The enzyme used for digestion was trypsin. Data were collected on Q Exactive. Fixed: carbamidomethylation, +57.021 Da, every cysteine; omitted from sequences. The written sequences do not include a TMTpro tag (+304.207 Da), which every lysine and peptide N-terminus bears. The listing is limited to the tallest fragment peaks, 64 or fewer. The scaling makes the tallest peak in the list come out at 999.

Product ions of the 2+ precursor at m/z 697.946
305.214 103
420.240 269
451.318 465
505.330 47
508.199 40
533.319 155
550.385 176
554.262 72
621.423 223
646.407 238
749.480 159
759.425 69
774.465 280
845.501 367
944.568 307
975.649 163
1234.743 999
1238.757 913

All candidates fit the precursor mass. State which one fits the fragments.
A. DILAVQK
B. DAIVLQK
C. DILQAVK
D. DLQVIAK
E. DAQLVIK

Option C.

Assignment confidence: 99%
What each peak is: 451.318 [y(1)+], 550.385 [y(2)+], 621.423 [y(3)+], 749.480 [y(4)+], 975.649 [y(6)+], 420.240 [b(1)+], 533.319 [b(2)+], 646.407 [b(3)+], 774.465 [b(4)+], 845.501 [b(5)+], 944.568 [b(6)+], 505.330 [a(2)+], 305.214 [whole tag]